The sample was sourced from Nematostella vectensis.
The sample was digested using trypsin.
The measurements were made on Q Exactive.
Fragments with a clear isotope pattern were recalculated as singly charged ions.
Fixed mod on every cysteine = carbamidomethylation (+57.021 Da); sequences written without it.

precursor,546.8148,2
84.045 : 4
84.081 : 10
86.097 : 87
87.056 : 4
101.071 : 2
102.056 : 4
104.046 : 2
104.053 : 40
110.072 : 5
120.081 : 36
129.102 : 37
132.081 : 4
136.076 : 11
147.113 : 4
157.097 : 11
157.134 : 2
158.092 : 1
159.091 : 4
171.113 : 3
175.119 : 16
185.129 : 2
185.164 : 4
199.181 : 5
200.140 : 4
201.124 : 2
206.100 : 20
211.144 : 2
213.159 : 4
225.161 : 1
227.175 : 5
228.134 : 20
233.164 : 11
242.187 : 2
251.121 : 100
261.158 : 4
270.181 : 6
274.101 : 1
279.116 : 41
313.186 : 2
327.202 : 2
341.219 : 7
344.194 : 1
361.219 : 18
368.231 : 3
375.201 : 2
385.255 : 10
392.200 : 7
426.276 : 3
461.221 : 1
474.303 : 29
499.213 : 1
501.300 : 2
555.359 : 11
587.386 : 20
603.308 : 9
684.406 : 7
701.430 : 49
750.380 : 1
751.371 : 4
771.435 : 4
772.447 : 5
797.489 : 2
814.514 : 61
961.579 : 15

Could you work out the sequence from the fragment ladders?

A precursor at m/z 546.8148 with charge 2+ means a neutral mass of 1091.615 Da.

y ladder as read from the C-terminus, with water plus a proton (19.018) as the base:
y1 175.119: +156.101 = R
y3 361.219: +186.100 = possibly S + V (order not shown)
y4 474.303: +113.084 = L/I
y5 587.386: +113.083 = L/I
y6 701.430: +114.044 = N
y7 814.514: +113.084 = L/I
y8 961.579: +147.065 = F
From the last y ion to the whole peptide (MH+): 131.04 = M

The b series goes from the N-terminus, and its starting value is a proton (1.007):
b2 279.116: +278.109 = possibly D + Y, or F + M (order not shown)
b3 392.200: +113.084 = L/I

Result: MFLNLL{186.100}R, incomplete where a mass is shown. Read L as L or I.

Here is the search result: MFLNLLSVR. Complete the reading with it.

Gap 186.100 -> SV (186.100)
Calculated mass 1091.616 Da; observed 1091.615 Da.

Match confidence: high, 99%
Fragment ions: 175.119 [y1] | 361.219 [y3] | 474.303 [y4] | 587.386 [y5] | 701.430 [y6] | 814.514 [y7] | 961.579 [y8] | 279.116 [b2] | 392.200 [b3] | 158.092 [y1-17] | 344.194 [y3-17] | 684.406 [y6-17] | 797.489 [y7-17] | 251.121 [a2] | 199.181 [internal-LL-28] | 200.140 [internal-LN-28] | 201.124 [internal-LS] | 227.175 [internal-LL] | 228.134 [internal-LN] | 233.164 [internal-FL-28] | 261.158 [internal-FL] | 341.219 [internal-LNL] | 375.201 [internal-FLN] | 86.097 [imm. L/I] | 87.056 [imm. N] | 104.053 [imm. M] | 120.081 [imm. F]